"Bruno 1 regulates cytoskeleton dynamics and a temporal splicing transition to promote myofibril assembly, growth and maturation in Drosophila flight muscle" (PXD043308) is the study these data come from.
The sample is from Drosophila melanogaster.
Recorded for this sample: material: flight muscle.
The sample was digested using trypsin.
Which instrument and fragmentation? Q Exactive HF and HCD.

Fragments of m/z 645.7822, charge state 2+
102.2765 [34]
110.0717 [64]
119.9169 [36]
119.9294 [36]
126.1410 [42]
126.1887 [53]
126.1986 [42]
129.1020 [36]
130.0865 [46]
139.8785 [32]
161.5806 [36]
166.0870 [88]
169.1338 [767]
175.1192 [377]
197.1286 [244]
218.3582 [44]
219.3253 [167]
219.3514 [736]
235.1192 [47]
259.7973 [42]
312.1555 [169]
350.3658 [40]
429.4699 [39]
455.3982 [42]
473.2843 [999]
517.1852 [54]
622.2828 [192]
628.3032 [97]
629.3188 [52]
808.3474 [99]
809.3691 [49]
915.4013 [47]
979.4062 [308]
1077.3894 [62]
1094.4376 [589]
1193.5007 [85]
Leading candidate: PVDGNGEGESSSR (99%)
PTMs: none; Elemental formula: C49H79N17O24; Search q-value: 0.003; Source protein: Large ribosomal subunit protein bL21m (mRpL21, Q9VVX4); Position in protein: 186-198; Taxon: Drosophila melanogaster; Measured neutral mass: 1289.550 Da
Annotation:
- y_1 +R, 175.1192
- y_6, 622.2828
- y_8 +GE, 808.3474
- y_10 +GN, 979.4062
- y_11 +D, 1094.4376
- y_12 +V, 1193.5007
- b_2 +PV, 197.1286
- b_3 +D, 312.1555
- a_2, 169.1338